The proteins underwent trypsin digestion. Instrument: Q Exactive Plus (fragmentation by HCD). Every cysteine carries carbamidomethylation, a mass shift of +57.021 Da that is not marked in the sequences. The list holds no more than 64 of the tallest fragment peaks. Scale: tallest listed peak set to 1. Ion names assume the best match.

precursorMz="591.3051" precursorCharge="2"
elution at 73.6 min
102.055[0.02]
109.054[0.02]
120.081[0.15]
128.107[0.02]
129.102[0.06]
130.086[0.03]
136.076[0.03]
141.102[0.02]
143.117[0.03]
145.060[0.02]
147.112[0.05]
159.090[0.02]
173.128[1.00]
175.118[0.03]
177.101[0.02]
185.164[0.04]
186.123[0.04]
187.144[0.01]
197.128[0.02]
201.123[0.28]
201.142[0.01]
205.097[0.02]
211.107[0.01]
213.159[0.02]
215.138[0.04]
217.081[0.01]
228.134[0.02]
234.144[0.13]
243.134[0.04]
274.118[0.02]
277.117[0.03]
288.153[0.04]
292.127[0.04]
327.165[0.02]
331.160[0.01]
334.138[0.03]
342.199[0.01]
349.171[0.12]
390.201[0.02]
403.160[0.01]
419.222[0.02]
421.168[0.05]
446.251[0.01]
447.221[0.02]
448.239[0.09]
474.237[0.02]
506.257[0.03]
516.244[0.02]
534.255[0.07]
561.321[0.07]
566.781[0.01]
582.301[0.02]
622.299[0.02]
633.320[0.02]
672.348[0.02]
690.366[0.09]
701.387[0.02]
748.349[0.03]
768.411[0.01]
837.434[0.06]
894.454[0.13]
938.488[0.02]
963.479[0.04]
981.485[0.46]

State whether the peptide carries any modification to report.
None to report.

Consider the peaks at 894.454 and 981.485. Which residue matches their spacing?
Measured gap 87.031 versus residue mass 87.032: a match to serine (S).

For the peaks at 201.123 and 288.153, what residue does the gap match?
That is a gap of 87.030, so it matches serine (S) (residue mass 87.032).

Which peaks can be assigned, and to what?
147.112 -> y1 +K, 234.144 -> y2 +S, 349.171 -> y3 +D, 448.239 -> y4 +V, 561.321 -> y5 +L, 690.366 -> y6 +E, 837.434 -> y7 +F, 419.222 -> y7²⁺, 894.454 -> y8 +G, 981.485 -> y9 +S, 201.123 -> b2 +SL, 288.153 -> b3 +S, 129.102 -> y1-H2O, 130.086 -> y1-NH3, 331.160 -> y3-H2O, 672.348 -> y6-H2O, 963.479 -> y9-H2O, 327.165 -> b4-H2O, 474.237 -> b5-H2O, 173.128 -> a2, 582.301 -> precursor-H2O²⁺, 145.060 -> int(SG), 177.101 -> int(GF-CO), 185.164 -> int(LV-CO), 205.097 -> int(GF), 213.159 -> int(LV), 215.138 -> int(EL-CO), 243.134 -> int(EL), 274.118 -> int(SGF-H2O), 277.117 -> int(FE), 292.127 -> int(SGF), 334.138 -> int(GFE), 342.199 -> int(ELV), 390.201 -> int(FEL), 421.168 -> int(SGFE), 447.221 -> int(GFEL), 102.055 -> Imm-E, 120.081 -> Imm-F

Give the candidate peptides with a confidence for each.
{"SLSGFELVDSK": "99%"}

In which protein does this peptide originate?
phenylalanine--tRNA ligase (AXG93_4225s1420, A0A176WRT3), residues 114 to 124.

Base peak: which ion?
m/z 173.128 is labelled a2, which refers to the first 2 residues (SL), charge 1+, minus CO.

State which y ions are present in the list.
y1, y2, y3, y4, y5, y6, y7, y8 and y9.

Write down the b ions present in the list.
b2 and b3.